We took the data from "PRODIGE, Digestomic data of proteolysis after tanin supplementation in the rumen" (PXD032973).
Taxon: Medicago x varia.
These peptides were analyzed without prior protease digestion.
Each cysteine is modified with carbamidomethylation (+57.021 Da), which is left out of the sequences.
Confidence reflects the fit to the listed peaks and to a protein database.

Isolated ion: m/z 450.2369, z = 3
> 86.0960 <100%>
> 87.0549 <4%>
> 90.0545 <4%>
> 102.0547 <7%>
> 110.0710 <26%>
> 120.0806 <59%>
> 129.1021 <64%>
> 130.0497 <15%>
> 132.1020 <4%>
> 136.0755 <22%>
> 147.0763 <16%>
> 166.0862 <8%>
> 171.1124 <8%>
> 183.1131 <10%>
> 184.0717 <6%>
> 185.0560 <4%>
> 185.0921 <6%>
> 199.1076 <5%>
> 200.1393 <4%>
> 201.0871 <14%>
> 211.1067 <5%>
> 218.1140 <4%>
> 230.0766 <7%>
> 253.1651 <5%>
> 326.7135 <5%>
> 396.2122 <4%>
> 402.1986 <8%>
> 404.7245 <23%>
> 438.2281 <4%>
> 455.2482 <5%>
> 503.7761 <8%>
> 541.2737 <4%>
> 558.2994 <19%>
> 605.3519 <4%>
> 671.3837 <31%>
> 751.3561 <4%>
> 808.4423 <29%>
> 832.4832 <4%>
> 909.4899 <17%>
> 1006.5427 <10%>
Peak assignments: 86.0960 (Imm-L/I) | 87.0549 (Imm-N) | 110.0710 (Imm-H) | 130.0497 (y1-NH3+) | 147.0763 (y1+) | 171.1124 (int. PT-CO) | 185.0921 (int. PS) | 199.1076 (int. PT) | 200.1393 (a2+) | 201.0871 (y2-NH3+) | 211.1067 (b2-NH3+) | 218.1140 (y2+) | 230.0766 (int. ND) | 402.1986 (y4+) | 404.7245 (y7++) | 455.2482 (y8++) | 503.7761 (y9++) | 541.2737 (y5-NH3+) | 558.2994 (y5+) | 605.3519 (int. PTHIR) | 671.3837 (y6+) | 808.4423 (y7+) | 909.4899 (y8+) | 1006.5427 (y9+)
Best hit: LNDPTHIRPSAQ
Conf.: 0.99
Modifications: none | Formula: C57H93N19O19 | Mass error: -0.5 ppm | Bonds covered: 8 of 11 | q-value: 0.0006 | Measured neutral mass: 1347.689 Da | Stretches of unproven order: L1-D3, P9-S10